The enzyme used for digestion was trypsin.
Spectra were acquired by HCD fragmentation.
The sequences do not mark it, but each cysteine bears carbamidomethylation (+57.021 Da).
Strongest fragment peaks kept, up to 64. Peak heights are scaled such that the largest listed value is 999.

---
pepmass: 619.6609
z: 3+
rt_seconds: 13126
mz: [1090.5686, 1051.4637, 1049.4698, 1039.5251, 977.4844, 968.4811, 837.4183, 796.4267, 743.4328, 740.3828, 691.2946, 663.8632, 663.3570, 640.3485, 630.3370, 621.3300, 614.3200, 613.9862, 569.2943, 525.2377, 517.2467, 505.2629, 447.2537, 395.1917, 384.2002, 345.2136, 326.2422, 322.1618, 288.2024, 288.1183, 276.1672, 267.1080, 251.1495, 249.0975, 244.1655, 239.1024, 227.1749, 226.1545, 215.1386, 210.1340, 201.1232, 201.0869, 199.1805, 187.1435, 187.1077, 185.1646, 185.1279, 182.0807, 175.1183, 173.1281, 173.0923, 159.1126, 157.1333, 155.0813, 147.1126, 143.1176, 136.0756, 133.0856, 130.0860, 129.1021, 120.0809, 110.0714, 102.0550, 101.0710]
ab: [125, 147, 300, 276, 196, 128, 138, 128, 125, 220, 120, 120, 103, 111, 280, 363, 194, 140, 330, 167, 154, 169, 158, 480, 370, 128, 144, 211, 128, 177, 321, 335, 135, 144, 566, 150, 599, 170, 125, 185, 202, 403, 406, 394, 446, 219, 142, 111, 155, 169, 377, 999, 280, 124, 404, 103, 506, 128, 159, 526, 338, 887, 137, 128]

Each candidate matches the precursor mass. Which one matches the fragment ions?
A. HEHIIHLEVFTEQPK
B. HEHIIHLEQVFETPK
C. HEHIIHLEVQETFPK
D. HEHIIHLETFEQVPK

Option: B; peptide: HEHIIHLEQVFETPK. b and y ions matched: 10 for A, 13 for B, 11 for C and 10 for D.

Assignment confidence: 99%
Annotated peaks: {"101.0710": "immonium Q", "102.0550": "immonium E", "110.0714": "immonium H", "120.0809": "immonium F", "129.1021": "y1-H2O", "130.0860": "y1-NH3", "147.1126": "y1", "226.1545": "y2-H2O", "244.1655": "y2", "249.0975": "b2-H2O", "267.1080": "b2", "345.2136": "y3", "384.2002": "b6++", "505.2629": "b8++", "517.2467": "b4", "569.2943": "b9++", "613.9862": "parent-NH3+++", "614.3200": "y10++", "621.3300": "y5", "630.3370": "b5", "977.4844": "y8", "1090.5686": "y9"}